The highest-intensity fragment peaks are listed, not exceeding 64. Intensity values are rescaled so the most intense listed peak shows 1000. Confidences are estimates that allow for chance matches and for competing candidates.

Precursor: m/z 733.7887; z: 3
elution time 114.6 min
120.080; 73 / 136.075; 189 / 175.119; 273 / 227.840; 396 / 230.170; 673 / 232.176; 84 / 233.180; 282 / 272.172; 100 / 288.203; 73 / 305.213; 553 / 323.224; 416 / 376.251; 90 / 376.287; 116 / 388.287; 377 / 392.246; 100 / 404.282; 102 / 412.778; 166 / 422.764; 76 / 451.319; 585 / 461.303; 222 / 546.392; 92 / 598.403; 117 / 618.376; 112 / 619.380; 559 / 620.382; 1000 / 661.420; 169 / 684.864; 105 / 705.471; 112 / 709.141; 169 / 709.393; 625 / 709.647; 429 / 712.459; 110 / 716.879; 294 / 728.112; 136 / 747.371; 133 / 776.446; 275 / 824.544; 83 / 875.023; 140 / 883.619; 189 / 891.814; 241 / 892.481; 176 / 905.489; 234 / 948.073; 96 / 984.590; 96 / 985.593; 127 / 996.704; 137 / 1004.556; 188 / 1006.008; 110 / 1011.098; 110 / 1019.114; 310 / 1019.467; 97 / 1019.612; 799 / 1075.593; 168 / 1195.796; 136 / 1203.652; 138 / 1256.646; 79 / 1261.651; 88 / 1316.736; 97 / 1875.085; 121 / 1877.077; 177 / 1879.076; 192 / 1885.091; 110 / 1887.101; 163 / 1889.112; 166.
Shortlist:
#1 LK[TMTpro]DDEVAQLK[TMTpro]K[TMTpro] | 99%
Mods: a TMTpro tag on K2, a TMTpro tag on K10 and a TMTpro tag on K11; Elemental formula: C80[13C]21H174N18[15N]6O28; Mass error: -0.6 ppm; Backbone bonds with an ion: 9 of 10; Protein match: L-lactate dehydrogenase B chain (LDHB, P07195); Residues: 309-319; Protein's organism: Homo sapiens; Measured neutral mass: 2198.344 Da
Labelled peaks:
- y1, 451.319
- y2, 883.619
- y3, 996.704
- y5, 1195.796
- y5^2, 598.403
- y7^2, 712.459
- b2, 546.392
- b3, 661.420
- b4, 776.446
- b5, 905.489
- b6, 1004.556
- b7, 1075.593
- b8, 1203.652
- b9, 1316.736
- b10^2, 875.023
- parent-NH3^3, 728.112
- intact tag, 305.213

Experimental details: The sample originates from Homo sapiens. The sample: method: TMTpro 18-plex, Orbitrap HCD MS2. Digestion protease: trypsin. MS2 fragmentation method: HCD.